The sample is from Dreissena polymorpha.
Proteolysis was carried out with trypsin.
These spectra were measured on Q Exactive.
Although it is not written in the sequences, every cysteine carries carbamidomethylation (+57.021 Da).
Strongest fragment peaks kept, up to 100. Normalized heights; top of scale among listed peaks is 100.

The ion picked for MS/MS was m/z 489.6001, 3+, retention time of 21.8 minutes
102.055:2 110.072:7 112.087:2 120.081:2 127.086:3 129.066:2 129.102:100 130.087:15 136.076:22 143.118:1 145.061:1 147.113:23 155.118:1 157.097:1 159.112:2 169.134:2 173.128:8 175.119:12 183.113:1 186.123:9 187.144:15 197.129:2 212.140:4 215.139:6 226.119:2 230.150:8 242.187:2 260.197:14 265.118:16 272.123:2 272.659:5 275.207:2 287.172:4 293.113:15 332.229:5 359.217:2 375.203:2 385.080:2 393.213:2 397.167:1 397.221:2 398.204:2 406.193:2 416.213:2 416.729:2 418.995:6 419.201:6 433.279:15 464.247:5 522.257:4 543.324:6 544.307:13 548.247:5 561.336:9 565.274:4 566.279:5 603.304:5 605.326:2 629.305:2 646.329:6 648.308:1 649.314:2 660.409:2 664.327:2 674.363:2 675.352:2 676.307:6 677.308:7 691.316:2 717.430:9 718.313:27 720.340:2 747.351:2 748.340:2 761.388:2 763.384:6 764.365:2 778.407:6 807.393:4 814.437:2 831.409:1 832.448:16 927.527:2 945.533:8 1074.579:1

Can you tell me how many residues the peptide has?
Residue count: 13.

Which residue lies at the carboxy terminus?
K, that is, lysine.

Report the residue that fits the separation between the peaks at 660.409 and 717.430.
For a gap of 57.021, the match is glycine (G), with residue mass 57.021.

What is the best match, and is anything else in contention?
TKYELN[Deamidated]GVQTGKK - confident, 99%

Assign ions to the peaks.
147.113,y1
275.207,y2
332.229,y3
433.279,y4
561.336,y5
660.409,y6
717.430,y7
359.217,y7²⁺
832.448,y8
416.729,y8²⁺
945.533,y9
1074.579,y10
230.150,b2
393.213,b3
522.257,b4
807.393,b7
129.102,y1-H2O
130.087,y1-NH3
543.324,y5-H2O
544.307,y5-NH3
272.659,y5-NH3²⁺
814.437,y8-H2O
927.527,y9-H2O
674.363,y12-H2O²⁺
212.140,b2-H2O
375.203,b3-H2O
272.123,int. N[Deamidated]GV
287.172,int. TGK
102.055,E immonium
136.076,Y immonium

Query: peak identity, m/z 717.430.
The peak at m/z 717.430 is assigned to y7, which represents the last 7 residues (GVQTGKK), charge 1+.

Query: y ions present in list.
y1, y2, y3, y4, y5, y6, y7, y8, y9 and y10.

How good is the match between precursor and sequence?
The calculated m/z equals 489.5998; accordingly, the error equals +0.6 ppm.

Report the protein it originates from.
Cystatin domain-containing protein (DPMN_051146, A0A9D4CI23), residues 85 to 97.